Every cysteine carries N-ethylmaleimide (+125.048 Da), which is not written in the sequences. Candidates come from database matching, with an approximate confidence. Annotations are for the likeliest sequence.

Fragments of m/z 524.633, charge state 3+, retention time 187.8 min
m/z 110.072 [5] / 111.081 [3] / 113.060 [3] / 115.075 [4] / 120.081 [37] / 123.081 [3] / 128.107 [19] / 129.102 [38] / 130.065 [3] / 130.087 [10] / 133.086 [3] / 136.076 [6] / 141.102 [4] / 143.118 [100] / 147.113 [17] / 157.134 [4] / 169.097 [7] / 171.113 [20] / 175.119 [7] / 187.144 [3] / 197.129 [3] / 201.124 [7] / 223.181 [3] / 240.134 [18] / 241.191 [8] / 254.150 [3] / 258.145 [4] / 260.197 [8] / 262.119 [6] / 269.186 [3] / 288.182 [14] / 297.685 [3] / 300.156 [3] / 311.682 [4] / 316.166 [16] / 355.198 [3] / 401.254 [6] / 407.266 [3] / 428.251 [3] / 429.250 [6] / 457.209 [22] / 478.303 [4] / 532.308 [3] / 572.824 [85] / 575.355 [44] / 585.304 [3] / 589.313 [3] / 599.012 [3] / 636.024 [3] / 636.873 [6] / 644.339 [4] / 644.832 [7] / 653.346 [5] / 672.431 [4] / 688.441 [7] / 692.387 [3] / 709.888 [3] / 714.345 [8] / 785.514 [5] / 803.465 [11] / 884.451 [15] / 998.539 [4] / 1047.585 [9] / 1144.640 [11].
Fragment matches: imm F 120.081; y1-H2O 129.102; y1-NH3 130.087; int(PA-CO) 141.102; a2 143.118; y1 147.113; int(PA) 169.097; b2 171.113; int(EK-H2O) 240.134; b5-H2O²⁺ 254.150; int(EK) 258.145; y2 260.197; y5²⁺ 288.182; b3 300.156; b6²⁺ 311.682; int(PAF) 316.166; int(EKP) 355.198; y3 407.266; b4 428.251; int(LPAF) 429.250; int(PPFD) 457.209; y4 478.303; y10²⁺ 572.824; y5 575.355; y11²⁺ 636.873; y6 688.441; y12-H2O²⁺ 692.387; y7 803.465; b8 884.451; y9 1047.585; y10 1144.640
Suggested sequence: GIEKPPFDLPAFIK (very strong)
Modifications: none; Bonds covered: 12 of 13; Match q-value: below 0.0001; Observed mass: 1570.877 Da; Order not fixed by the main ion series: G1-I2

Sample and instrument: Derived from Drosophila melanogaster. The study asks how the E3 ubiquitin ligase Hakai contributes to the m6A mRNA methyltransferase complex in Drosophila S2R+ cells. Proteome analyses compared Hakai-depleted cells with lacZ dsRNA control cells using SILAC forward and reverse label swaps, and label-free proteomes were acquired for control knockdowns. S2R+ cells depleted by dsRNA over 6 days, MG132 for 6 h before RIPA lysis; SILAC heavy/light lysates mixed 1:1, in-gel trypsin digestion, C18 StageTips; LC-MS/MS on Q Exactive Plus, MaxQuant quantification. Sample details: strain: S2R+; material: cells; genotype: control knockdown (lacZ dsRNA). enzyme=trypsin. Measured on Q Exactive Plus (HCD).